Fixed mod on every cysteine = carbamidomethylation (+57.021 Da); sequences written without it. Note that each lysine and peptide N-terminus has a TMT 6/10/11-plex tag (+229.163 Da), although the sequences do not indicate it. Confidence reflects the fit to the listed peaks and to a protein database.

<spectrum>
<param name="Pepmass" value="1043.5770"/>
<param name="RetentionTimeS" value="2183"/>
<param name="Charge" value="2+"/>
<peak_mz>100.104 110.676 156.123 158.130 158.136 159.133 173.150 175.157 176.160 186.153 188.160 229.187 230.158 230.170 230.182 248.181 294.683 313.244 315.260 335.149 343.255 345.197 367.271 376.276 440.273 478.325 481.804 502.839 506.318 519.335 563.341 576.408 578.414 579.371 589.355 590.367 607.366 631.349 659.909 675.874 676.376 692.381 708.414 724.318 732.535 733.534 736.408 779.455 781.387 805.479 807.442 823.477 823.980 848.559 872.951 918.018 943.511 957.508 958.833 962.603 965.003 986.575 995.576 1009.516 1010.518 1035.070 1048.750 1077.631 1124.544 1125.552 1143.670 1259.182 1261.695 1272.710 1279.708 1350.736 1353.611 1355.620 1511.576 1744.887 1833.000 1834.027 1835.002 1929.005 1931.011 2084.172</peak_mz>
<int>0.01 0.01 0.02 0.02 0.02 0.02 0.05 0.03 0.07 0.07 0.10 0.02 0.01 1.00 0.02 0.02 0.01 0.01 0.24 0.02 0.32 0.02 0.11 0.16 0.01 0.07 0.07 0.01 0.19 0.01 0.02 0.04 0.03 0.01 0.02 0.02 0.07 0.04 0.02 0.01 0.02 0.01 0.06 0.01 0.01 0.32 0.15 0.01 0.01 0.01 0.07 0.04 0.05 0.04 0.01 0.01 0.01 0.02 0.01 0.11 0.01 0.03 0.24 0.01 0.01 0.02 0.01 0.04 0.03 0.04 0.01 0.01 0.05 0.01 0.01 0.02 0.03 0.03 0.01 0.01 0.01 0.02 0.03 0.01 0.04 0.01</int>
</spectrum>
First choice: LYTEAW(+15.99)DNDKK, fairly confident, 90%
Calculated mass: 2085.1351 Da; Precursor error: +2.1 ppm; Intensity explained: 66%; Bonds covered: 10 of 10; Protein: Nebulin (Neb, A0A571BF58); Residues: 3689-3699; Organism: Mus musculus
Identified fragments: 230.17 tag ion, 343.26 b(1), 733.53 y(2), 315.26 a(1), 506.32 b(2), 376.28 y(1), 736.41 b(4), 962.60 y(4), 478.33 a(2), 807.44 b(5), 607.37 b(3), 708.41 a(4), 1261.70 y(6)-H2O, 631.35 y(6)-H2O^2+, 1125.55 b(7) M+1, 848.56 y(3), 1077.63 y(5), 1124.54 b(7), 1353.61 b(9), 1035.07 parent-NH3^2+, 1350.74 y(7), 589.36 b(3)-H2O, 579.37 a(3), 1010.52 b(6) M+1, 779.46 a(5), 1009.52 b(6), 675.87 y(7)^2+, 1279.71 y(6)

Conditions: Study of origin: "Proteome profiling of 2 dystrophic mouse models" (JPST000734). Species sampled: Mus musculus. Muscle cryosections lysed in SDS, filter-aided digestion with trypsin, TMT10plex labelling, IPG-IEF pH 3.7-4.9 peptide fractionation; nanoLC C18 with DMSO/formic acid gradient, Q Exactive data-dependent top-5 HCD. The sample: strain: C57BL/6 background; material: tibialis anterior muscle; health: mixed: healthy and Duchenne muscular dystrophy models; time: 16 weeks of age; multiplexed genotypes: wild type, mdx, mdx52 (3 mice each); fraction: IEF fraction 59. Protease: trypsin. Mass spectrometer: Q Exactive. Fragmentation method: HCD.